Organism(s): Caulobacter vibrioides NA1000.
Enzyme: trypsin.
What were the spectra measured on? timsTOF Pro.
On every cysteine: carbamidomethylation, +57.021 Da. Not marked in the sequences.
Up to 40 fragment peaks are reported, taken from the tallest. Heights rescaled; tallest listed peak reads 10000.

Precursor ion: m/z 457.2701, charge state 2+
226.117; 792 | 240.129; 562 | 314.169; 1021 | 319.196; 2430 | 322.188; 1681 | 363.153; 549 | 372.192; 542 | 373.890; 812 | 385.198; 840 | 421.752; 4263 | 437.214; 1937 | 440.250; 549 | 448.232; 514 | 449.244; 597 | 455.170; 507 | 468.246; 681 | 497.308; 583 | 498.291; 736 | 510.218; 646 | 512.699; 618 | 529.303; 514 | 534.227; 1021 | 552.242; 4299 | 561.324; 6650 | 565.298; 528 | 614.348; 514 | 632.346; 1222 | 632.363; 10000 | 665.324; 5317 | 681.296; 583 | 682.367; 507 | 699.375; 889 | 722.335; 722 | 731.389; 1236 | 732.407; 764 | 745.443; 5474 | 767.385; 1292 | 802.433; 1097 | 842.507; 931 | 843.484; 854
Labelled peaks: y3 +ATK at 319.20, y4 +E at 448.23, y5 +I at 561.32, y6 +A at 632.36, y7 +L at 745.44, y8 +P at 842.51, y8^2 at 421.75, y6-18 at 614.35, int. AIE at 314.17
Ranking:
* APLAIEATK (prob. 99%)
Mods: none
Elemental formula: C41H72N10O13
Precursor error: -2.6 ppm
Matched intensity: 49%
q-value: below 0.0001
Protein's organism: Caulobacter vibrioides
Precursor neutral mass: 912.526 Da
Residues the ladder does not order: A7-K9